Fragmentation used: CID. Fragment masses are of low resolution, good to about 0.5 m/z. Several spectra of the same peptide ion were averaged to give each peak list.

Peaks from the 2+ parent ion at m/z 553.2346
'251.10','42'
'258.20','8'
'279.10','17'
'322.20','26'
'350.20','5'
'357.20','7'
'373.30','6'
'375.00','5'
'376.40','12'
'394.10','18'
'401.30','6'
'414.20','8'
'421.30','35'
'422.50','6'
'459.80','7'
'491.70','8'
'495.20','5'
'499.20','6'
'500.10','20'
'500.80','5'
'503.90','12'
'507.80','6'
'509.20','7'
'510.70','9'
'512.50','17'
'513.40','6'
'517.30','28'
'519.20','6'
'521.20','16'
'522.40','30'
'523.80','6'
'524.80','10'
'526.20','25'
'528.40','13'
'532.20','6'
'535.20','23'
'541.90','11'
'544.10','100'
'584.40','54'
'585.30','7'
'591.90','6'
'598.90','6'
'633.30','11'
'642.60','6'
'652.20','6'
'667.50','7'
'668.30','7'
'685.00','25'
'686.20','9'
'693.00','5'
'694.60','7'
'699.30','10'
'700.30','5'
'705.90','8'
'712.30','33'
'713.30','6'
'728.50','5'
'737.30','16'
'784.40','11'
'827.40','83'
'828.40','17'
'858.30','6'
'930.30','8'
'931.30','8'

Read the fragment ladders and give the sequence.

A precursor at m/z 553.2346 with charge 2+ means a neutral mass of 1104.455 Da.

y series (read from the C-terminus; start 19.018, water plus a proton):
y2 322.20: +303.18 = a gap that fits F + R, or M(+15.99) + R (order open)
y3 421.30: +99.10 = V
y4 584.40: +163.10 = Y
y5 712.30: +127.90 = K/Q
y6 827.40: +115.10 = D
From the last y ion to the whole peptide (MH+): 278.06 = a gap that fits D + Y, or F + M, or M + M(+15.99) (order open)

b series read N-terminus first; origin at a proton (1.007):
b2 279.10: +278.09 = a gap that fits D + Y, or F + M, or M + M(+15.99) (order open)
b3 394.10: +115.00 = D
b4 522.40: +128.30 = K/Q
b6 784.40: +262.00 = a gap that fits D + F, or D + M(+15.99), or M + M, or V + Y (order open)
b7 931.30: +146.90 = tentatively F, or M(+15.99)
Step from the final b ion to the whole peptide (MH+ - H2O): 156.15 = R

So far the sequence reads [278.09]D(K/Q)YV[146.90]R, with masses in place of the unread parts.

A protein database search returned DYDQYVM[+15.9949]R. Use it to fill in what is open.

278.09: DY, 278.090 by calculation
146.90: M[+15.9949], 147.035 by calculation
Whole peptide: calculated 1104.455 Da, measured 1104.455.

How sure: 0.99
Fragment matches: precursor-H2O^2 at 544.10 | y6 at 827.40 | y4 at 584.40 | a2 at 251.10 | y3 at 421.30 | y5 at 712.30 | b4 at 522.40 | y2 at 322.20 | b3 at 394.10 | b2 at 279.10 | y6 isotope at 828.40 | b6 at 784.40 | y6^2 at 414.20 | b7 at 931.30 | y4 isotope at 585.30 | y5 isotope at 713.30